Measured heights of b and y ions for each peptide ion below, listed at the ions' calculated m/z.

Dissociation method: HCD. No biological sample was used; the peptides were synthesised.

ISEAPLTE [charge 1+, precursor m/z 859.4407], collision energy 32
148.060: 2 = y1
201.123: 8 = b2
249.108: 45 = y2
330.166: 11 = b3
362.192: 6 = y3
401.203: 13 = b4
459.245: 100 = y4
498.256: 11 = b5
530.282: 13 = y5
611.340: 4 = b6
712.388: 2 = b7

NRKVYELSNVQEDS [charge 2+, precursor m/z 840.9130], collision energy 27
106.050: 10 = y1
221.077: 12 = y2
271.151: 12 = b2
350.119: 16 = y3
478.178: 63 = y4
498.315: 33 = b4
552.793: 16 = b9 2+
602.328: 28 = b10 2+
661.378: 22 = b5
666.357: 76 = b11 2+
730.878: 70 = b12 2+
778.321: 16 = y7
788.392: 100 = b13 2+
790.421: 38 = b6
903.505: 43 = b7
990.537: 22 = b8
1020.448: 13 = y9
1104.580: 30 = b9
1203.648: 68 = b10
1331.707: 16 = b11

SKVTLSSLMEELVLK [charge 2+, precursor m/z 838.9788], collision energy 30
147.113: 20 = y1
216.134: 83 = b2
260.197: 40 = y2
315.203: 55 = b3
359.265: 14 = y3
416.250: 25 = b4
472.349: 14 = y4
529.334: 26 = b5
601.392: 4 = y5
616.366: 5 = b6
730.435: 7 = y6
795.463: 4 = y14 2+
861.475: 26 = y7
947.523: 4 = b9
974.559: 13 = y8
1061.591: 30 = y9
1076.566: 5 = b10
1148.623: 100 = y10
1205.608: 14 = b11
1261.707: 34 = y11
1318.692: 6 = b12
1362.755: 65 = y12
1417.761: 5 = b13
1461.823: 32 = y13

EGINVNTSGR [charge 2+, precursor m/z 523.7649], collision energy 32
175.119: 9 = y1
187.071: 18 = b2
232.140: 5 = y2
300.155: 6 = b3
319.172: 13 = y3
414.198: 4 = b4
420.220: 22 = y4
430.733: 1 = y8 2+
513.267: 2 = b5
534.263: 100 = y5
633.331: 39 = y6
747.374: 68 = y7
860.458: 3 = y8
917.480: 3 = y9

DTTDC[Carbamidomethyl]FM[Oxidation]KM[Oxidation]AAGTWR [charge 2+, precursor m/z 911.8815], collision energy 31
175.119: 67 = y1
217.082: 39 = b2
318.130: 8 = b3
361.198: 28 = y2
433.157: 36 = b4
462.246: 22 = y3
519.267: 75 = y4
542.257: 6 = y9 2+
590.305: 61 = y5
593.187: 31 = b5
615.792: 6 = y10 2+
661.342: 100 = y6
695.807: 69 = y11 2+
740.256: 17 = b6
753.320: 28 = y12 2+
803.844: 28 = y13 2+
808.377: 64 = y7
854.368: 47 = y14 2+
887.291: 11 = b7
936.472: 50 = y8
1015.386: 8 = b8
1083.507: 25 = y9
1230.576: 14 = y10
1390.606: 8 = y11
1505.633: 8 = y12

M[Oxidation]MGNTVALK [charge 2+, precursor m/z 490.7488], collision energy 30
147.113: 32 = y1
260.197: 17 = y2
279.083: 17 = b2
331.234: 29 = y3
336.105: 4 = b3
430.302: 11 = y4
531.350: 11 = y5
551.195: 1 = b5
645.393: 12 = y6
702.414: 100 = y7
833.455: 28 = y8

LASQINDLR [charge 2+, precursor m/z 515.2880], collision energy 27
175.119: 10 = y1
185.128: 58 = b2
272.160: 10 = b3
288.203: 55 = y2
379.711: 7 = y6 2+
400.219: 15 = b4
403.230: 6 = y3
423.227: 23 = y7 2+
458.746: 11 = y8 2+
513.303: 6 = b5
517.273: 54 = y4
630.357: 99 = y5
742.373: 7 = b7
758.416: 29 = y6
845.448: 100 = y7
916.485: 32 = y8

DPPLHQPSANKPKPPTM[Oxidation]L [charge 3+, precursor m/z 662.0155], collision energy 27
132.102: 4 = y1
213.087: 25 = b2
279.137: 12 = y2
310.140: 12 = b3
400.223: 8 = y7 2+
423.224: 8 = b4
472.235: 4 = b9 2+
560.283: 4 = b5
574.291: 67 = y5
593.304: 8 = b11 2+
648.853: 17 = y12 2+
688.341: 12 = b6
712.882: 8 = y13 2+
781.411: 29 = y14 2+
799.438: 100 = y7
837.953: 12 = y15 2+
853.455: 4 = b16 2+
886.480: 87 = y16 2+
943.463: 12 = b9
1057.506: 8 = b10
1296.698: 8 = y12

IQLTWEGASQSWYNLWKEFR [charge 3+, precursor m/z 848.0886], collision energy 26
175.119: 3 = y1
242.150: 72 = b2
322.187: 4 = y2
355.234: 20 = b3
451.230: 3 = y3
456.282: 11 = b4
579.325: 4 = y4
642.361: 7 = b5
714.857: 3 = y10 2+
765.404: 4 = y5
771.404: 4 = b6
778.886: 3 = y11 2+
822.402: 11 = y12 2+
857.920: 5 = y13 2+
878.488: 3 = y6
886.431: 50 = y14 2+
950.952: 42 = y15 2+
992.531: 3 = y7
1043.992: 50 = y16 2+
1094.516: 68 = y17 2+
1151.058: 100 = y18 2+
1155.595: 3 = y8
1215.087: 3 = y19 2+
1341.674: 3 = y9
1428.706: 3 = y10